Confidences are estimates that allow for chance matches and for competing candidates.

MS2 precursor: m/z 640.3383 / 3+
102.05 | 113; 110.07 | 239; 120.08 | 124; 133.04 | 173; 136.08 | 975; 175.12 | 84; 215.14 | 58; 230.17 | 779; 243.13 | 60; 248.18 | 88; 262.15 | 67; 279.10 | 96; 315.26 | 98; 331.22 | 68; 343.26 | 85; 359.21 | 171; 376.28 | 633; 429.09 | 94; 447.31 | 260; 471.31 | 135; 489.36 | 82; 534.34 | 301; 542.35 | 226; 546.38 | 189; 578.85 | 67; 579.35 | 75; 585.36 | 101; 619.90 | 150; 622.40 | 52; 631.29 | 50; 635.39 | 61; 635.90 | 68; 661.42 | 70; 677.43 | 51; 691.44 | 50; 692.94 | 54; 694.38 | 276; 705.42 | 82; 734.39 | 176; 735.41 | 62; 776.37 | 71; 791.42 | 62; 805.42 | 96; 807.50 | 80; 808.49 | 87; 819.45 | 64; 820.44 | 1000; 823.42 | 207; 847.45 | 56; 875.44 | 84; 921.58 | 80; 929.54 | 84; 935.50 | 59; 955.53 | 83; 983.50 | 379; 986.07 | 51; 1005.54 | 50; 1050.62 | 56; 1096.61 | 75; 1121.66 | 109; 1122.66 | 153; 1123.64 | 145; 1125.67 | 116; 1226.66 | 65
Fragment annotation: 376.28 (y1) | 447.31 (y2) | 534.34 (y3) | 694.38 (y4) | 823.42 (y5) | 343.26 (b1) | 471.31 (b2) | 542.35 (b3) | 820.44 (b5) | 983.50 (b6) | 315.26 (a1) | 215.14 (int. LE-28) | 243.13 (int. LE) | 279.10 (int. YD) | 102.05 (imm(E)) | 133.04 (imm(C(cam))) | 136.08 (imm(Y)) | 230.17 (whole tag)
Peptide call: (tmt)-IQAYDYLEC(cam)SAK(tmt)
Confidence: almost certain
Could also be: none
PTMs: a TMT 6/10/11-plex tag on the N-terminus, carbamidomethylation on C9 and a TMT 6/10/11-plex tag on K12; Elemental formula: C80[13C]8H137N17[15N]2O26S; Calculated mass: 1917.9912 Da; Mass error: +1.0 ppm; Share of listed intensity explained: 59%; Bonds covered: 10 of 11; Protein match: Rho-related GTP-binding protein RhoB (Rhob, P62747); Location: 151-162; Organism: Rattus norvegicus; Measured neutral mass: 1917.993 Da

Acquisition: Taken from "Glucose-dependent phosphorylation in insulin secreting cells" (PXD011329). Derived from Rattus norvegicus. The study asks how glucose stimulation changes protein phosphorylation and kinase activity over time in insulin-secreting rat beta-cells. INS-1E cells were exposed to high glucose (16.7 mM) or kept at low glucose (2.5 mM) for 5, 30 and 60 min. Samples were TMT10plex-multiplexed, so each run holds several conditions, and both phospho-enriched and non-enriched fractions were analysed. Recorded for this sample: strain: INS-1E; material: cell lysate; medium: Krebs-Ringer bicarbonate HEPES buffer; multiplexed conditions: high glucose 16.7 mM and low glucose 2.5 mM at 5, 30 and 60 min. Cleaved with trypsin. The mass spectrometer was LTQ Orbitrap Elite.